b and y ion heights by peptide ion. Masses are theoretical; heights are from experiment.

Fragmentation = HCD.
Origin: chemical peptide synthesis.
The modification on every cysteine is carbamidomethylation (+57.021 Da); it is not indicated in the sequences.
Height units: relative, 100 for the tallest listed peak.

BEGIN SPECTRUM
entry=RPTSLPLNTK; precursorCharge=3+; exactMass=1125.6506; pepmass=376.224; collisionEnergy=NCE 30
mass/charge;height;label
147.113;9;y1
248.160;13;y2
254.161;6;b2
278.166;2;b5++
286.674;40;y5++
355.209;4;b3
362.203;28;y3
440.256;1;b8++
442.241;100;b4
475.287;26;y4
555.325;26;b5
572.340;72;y5
END SPECTRUM

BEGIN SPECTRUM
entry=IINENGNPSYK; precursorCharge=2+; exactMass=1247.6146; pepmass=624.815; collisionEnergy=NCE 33
mass/charge;height;label
147.113;13;y1
227.175;26;b2
310.176;17;y2
341.218;9;b3
397.208;8;y3
470.261;2;b4
494.261;100;y4
608.304;9;y5
665.325;22;y6
779.368;34;y7
908.411;23;y8
1022.454;86;y9
1135.538;10;y10
END SPECTRUM

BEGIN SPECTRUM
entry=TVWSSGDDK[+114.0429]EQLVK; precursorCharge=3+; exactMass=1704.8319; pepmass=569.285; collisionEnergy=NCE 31
mass/charge;height;label
147.113;51;y1
201.123;68;b2
246.181;29;y2
359.265;16;y3
387.203;4;b3
429.756;3;y6++
474.235;2;b4
487.324;15;y4
544.783;5;y8++
573.293;14;y9++
616.366;21;y5
616.810;44;y10++
660.326;52;y11++
753.365;100;y12++
802.899;3;y13++
858.504;11;y6
973.531;13;y7
1088.558;9;y8
1145.580;20;y9
1232.612;30;y10
1319.644;19;y11
END SPECTRUM

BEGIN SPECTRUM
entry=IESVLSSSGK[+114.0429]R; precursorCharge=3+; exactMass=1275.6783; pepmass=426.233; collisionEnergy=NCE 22
mass/charge;height;label
175.119;4;y1
209.132;1;y2++
237.643;2;y3++
243.134;48;b2
281.159;9;y4++
324.675;16;y5++
330.166;7;b3
368.191;12;y6++
417.257;5;y2
424.733;34;y7++
429.234;14;b4
474.278;35;y3
517.783;56;y9++
542.318;9;b5
561.310;40;y4
582.304;100;y10++
629.350;2;b6
648.342;39;y5
735.374;60;y6
848.458;31;y7
947.527;1;y8
END SPECTRUM